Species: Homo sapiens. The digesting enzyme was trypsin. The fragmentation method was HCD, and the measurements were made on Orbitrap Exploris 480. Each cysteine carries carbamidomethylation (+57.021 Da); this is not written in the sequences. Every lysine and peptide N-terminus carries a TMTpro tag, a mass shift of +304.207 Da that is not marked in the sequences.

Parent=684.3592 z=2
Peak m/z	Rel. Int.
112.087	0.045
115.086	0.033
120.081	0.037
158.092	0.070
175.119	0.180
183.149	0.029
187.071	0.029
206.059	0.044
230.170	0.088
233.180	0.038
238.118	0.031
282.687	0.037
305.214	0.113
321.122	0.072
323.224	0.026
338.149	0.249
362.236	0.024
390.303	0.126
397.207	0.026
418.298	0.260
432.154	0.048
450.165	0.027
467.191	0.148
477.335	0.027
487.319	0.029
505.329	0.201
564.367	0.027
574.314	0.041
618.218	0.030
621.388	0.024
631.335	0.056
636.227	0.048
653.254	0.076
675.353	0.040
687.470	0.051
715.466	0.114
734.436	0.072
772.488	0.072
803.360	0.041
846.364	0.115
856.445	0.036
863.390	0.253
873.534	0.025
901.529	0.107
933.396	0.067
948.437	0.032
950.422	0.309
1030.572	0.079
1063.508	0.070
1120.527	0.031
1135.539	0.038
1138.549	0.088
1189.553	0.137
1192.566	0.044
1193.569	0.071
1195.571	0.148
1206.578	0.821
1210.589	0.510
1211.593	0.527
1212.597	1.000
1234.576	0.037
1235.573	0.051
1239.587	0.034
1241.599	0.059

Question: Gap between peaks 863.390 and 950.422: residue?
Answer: The spacing of 87.032 matches serine (S), whose residue mass is 87.032.

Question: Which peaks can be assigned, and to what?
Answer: 175.119 y1 +R, 338.149 y2 +M[Dioxidation], 467.191 y3 +E, 653.254 y5 +GE, 863.390 y7 +PL, 950.422 y8 +S, 418.298 b1 +L, 505.329 b2 +S, 715.466 b4 +PL, 772.488 b5 +G, 901.529 b6 +E, 1030.572 b7 +E, 158.092 y1-NH3, 321.122 y2-NH3, 450.165 y3-NH3, 636.227 y5-NH3, 846.364 y7-NH3, 933.396 y8-NH3, 487.319 b2-H2O, 390.303 a1, 477.335 a2, 687.470 a4, 873.534 a6, 675.353 p-H2O++, 397.207 int(PLGE), 112.087 immonium R-NH3, 305.214 cleaved tag

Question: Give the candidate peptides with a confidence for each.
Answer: LSPLGEEM[Dioxidation]R
ID confidence: 90%
Competing matches: none close

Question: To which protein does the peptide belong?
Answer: Apolipoprotein A-I (APOA1, P02647), residues 165 to 173.